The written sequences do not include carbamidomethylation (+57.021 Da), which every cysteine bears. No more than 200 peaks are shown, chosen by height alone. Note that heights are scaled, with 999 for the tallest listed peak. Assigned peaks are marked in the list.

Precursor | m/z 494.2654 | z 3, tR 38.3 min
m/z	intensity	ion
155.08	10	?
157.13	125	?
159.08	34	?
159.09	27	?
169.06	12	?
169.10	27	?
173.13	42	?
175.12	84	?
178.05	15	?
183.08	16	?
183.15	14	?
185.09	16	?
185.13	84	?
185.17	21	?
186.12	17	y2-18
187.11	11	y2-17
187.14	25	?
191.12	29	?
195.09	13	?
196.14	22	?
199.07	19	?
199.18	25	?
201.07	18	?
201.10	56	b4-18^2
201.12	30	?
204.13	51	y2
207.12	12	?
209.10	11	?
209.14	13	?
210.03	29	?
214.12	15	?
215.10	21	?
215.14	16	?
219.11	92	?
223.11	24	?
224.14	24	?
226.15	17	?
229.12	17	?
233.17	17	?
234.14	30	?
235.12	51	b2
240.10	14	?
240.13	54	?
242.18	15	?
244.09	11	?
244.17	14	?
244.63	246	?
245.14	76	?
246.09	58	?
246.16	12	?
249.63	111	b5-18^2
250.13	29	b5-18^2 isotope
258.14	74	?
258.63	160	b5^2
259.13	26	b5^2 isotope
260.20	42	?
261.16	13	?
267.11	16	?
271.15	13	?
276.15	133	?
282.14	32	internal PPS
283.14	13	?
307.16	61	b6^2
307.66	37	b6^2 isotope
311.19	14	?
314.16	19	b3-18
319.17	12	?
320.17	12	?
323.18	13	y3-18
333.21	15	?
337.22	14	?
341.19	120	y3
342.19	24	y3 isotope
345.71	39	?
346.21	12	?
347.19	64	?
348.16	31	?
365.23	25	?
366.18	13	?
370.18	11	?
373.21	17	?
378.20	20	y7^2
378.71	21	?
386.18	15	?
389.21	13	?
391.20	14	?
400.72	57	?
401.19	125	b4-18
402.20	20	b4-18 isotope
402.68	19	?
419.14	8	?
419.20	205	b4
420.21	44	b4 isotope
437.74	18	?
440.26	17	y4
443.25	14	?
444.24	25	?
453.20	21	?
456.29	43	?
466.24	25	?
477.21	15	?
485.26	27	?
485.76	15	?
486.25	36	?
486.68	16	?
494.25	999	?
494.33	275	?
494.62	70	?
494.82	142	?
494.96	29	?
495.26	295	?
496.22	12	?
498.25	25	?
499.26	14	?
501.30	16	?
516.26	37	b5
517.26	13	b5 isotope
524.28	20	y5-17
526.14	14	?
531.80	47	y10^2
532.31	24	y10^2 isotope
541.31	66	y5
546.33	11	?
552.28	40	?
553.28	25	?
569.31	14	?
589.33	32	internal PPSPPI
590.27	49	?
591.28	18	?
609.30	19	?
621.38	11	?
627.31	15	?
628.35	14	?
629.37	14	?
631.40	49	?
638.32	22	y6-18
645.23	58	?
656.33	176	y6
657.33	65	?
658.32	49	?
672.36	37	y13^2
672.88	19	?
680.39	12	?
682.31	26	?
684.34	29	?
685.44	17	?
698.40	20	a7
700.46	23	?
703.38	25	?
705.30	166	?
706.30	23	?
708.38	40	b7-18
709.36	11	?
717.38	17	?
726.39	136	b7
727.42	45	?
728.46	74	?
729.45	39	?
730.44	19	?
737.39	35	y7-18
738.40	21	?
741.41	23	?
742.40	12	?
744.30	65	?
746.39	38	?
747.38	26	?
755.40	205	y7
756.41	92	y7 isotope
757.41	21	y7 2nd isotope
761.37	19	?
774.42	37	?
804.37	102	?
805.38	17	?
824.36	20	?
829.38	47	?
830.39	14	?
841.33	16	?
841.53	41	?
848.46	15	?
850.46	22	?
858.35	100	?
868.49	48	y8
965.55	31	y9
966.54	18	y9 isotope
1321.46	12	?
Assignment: HPPSPPIVDTVHGK
Probability correct: 0.99
Modifications: none | Chemical formula: C67H105N19O19 | Intensity explained: 28% | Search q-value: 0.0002 | Measured neutral mass: 1479.774 Da | Termini: one end was not made by the enzyme

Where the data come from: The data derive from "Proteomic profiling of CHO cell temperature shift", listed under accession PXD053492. Organism of origin: Cricetulus griseus. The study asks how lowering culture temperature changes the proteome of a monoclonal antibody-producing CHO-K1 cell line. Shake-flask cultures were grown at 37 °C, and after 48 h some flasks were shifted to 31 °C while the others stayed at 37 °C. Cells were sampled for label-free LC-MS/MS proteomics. Recorded for this sample: strain: CHO-K1 (monoclonal antibody producing); material: cells; medium: SFM-II; treatment: 37 °C (no shift). Proteolysis: trypsin. Recorded with HCD fragmentation (instrument: Orbitrap Eclipse).